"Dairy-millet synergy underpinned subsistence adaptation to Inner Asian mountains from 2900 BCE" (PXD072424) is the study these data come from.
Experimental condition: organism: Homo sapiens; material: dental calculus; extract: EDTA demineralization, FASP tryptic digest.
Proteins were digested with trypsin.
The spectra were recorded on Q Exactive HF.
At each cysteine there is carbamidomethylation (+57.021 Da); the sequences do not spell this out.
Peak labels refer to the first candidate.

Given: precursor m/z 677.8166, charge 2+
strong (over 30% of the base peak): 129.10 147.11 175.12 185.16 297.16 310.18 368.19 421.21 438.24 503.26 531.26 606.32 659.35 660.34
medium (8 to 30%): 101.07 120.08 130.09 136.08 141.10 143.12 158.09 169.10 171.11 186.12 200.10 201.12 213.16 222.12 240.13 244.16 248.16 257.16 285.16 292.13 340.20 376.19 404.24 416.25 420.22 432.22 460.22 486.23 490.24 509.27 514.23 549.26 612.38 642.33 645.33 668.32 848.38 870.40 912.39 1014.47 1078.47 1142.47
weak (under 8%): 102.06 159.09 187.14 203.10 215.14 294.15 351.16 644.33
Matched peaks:
ion	m/z
y1-H2O+	129.10
a2+	185.16
y1+	147.11
y1-NH3+	130.09
y9-CH4SO+	1078.47
b2+	213.16
y7-CH4SO+	848.38
y9+	1142.47
immonium Q	101.07
y7+	912.39
immonium E	102.06
y2+	294.15
Match: LVTEDM(+15.99)VQEM(+15.99)K
Confidence: 90%
PTMs: oxidation on M6 and oxidation on M10
Elemental formula: C55H95N13O22S2
Theoretical neutral mass: 1353.6156 Da
Explained intensity: 22%
Bonds covered: 4 of 10
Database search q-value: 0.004
Neutral mass: 1353.619 Da
Residues the ladder does not order: L1-V2, T3-E4, D5-E9